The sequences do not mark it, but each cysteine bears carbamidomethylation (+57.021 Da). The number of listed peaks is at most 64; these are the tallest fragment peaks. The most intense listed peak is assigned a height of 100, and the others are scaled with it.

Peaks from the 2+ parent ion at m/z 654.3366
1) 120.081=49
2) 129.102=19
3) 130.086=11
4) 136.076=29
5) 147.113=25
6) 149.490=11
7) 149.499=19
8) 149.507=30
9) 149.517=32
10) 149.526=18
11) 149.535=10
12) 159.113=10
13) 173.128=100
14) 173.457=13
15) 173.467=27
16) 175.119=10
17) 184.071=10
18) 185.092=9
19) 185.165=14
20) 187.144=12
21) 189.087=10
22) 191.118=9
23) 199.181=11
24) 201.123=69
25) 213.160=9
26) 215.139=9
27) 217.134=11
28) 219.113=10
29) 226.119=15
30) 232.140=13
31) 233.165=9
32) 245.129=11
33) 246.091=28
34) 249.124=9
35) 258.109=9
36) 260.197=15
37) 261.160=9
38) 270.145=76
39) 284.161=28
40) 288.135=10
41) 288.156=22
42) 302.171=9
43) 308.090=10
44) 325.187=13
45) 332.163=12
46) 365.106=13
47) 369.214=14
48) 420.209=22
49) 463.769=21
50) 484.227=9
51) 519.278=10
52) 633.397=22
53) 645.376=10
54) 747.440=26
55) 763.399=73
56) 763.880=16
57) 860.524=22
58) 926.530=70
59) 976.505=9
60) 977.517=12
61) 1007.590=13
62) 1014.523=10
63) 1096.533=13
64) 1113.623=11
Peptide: SLMNVPFVTGDK
Confidence: 0.99
Modified residues: none
Monoisotopic mass: 1306.6591 Da
Mass error: -0.4 ppm
Explained intensity: 31%
Backbone bonds with an ion: 6 of 11
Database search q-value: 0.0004
Peak labels: imm F 120.081, y1-H2O+ 129.102, y1-NH3+ 130.086, y1+ 147.113, a2+ 173.128, b2+ 201.123, b3+ 332.163, y4+ 420.209, y5+ 519.278, y7+ 763.399, y9+ 976.505

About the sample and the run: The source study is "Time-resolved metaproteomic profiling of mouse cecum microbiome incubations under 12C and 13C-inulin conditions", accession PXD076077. Mouse cecal microbial communities were incubated anaerobically in diluted medium with inulin, either unlabeled or uniformly 13C-labeled, to trace substrate assimilation into proteins by proteomic stable isotope probing. Samples were taken over a 24-hour time course (0–24 h) with biological replicates and analysed by label-free metaproteomics. Proteins were cut into peptides with trypsin. Instrument: Orbitrap Fusion; fragmentation: HCD.